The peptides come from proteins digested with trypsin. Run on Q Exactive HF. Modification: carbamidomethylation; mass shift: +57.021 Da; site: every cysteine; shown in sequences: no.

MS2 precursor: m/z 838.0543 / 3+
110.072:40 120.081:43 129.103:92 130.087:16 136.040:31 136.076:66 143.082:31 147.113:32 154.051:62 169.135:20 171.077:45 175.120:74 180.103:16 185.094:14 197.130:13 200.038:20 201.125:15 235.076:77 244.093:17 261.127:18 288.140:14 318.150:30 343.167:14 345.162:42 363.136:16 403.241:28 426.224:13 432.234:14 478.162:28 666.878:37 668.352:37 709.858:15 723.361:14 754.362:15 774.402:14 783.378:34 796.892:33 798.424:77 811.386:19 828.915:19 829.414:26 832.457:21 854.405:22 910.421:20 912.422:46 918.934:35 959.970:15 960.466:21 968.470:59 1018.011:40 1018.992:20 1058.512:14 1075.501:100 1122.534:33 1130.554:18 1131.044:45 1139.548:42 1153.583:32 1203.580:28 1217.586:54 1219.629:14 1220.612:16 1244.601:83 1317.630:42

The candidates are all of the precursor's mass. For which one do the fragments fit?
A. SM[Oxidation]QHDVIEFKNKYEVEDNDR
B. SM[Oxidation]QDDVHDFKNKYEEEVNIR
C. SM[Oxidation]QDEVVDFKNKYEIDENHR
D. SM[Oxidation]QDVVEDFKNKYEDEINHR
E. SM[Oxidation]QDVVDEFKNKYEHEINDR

Option D, SM[Oxidation]QDVVEDFKNKYEDEINHR. b and y ions with a match: 5 for A, 8 for B, 15 for C, 17 for D and 15 for E.

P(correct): 0.99
Matched peaks:
110.072,Imm-H
120.081,Imm-F
136.076,Imm-Y
171.077,b2-CH4SO
175.120,y1
235.076,b2
244.093,QD internal
363.136,b3
426.224,y3
478.162,b4
668.352,y5
723.361,y11++
783.378,y6
796.892,y12++
854.405,y13++
910.421,y14-NH3++
912.422,y7
918.934,y14++
968.470,y15++
1018.011,y16++
1130.554,y18-H2O++
1131.044,y18-NH3++
1139.548,y18++
1203.580,y9
1317.630,y10